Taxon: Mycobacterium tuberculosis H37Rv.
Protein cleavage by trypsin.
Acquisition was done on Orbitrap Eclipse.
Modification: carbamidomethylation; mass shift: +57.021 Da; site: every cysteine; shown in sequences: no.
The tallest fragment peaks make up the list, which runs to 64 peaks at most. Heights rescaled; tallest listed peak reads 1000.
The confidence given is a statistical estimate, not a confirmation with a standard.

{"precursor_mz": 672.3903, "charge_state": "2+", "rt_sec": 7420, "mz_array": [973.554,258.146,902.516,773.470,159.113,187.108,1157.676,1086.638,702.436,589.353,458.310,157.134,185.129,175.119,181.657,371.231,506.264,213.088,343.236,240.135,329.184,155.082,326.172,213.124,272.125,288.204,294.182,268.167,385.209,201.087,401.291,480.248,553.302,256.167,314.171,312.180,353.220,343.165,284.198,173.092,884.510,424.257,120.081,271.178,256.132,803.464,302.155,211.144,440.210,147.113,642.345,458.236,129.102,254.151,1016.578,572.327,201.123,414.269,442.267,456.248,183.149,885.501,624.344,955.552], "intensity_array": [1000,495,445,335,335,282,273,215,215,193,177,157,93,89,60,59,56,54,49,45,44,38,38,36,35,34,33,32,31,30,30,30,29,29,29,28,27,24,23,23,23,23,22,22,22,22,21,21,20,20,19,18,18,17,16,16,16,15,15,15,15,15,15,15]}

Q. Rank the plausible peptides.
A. SVAIAEALMGLLR
Match confidence: 99%
Next best: none found

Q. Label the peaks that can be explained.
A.
ion	m/z
internal-AI-CO	157.134
a2	159.113
internal-AE-CO	173.092
y1	175.119
internal-AI	185.129
b2	187.108
internal-AE	201.087
b3-H2O	240.135
internal-AIA	256.167
b3	258.146
y2-NH3	271.178
internal-AEA	272.125
internal-VAI	284.198
y2	288.204
internal-LMG	302.155
internal-IAE	314.171
a4	343.236
b4-H2O	353.220
b4	371.231
internal-AIAE	385.209
y3	401.291
b5-H2O	424.257
b5	442.267
y4	458.310
b6-H2O	553.302
y5-NH3	572.327
y5	589.353
b7-H2O	624.344
b7	642.345
y6	702.436
y7	773.470
y8-H2O	884.510
y8	902.516
y9-H2O	955.552
y9	973.554
y10	1086.638
y11	1157.676

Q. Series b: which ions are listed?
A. b2, b3, b4, b5 and b7.

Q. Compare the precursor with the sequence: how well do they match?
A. The calculated m/z equals 672.3894; accordingly, the error equals +1.3 ppm.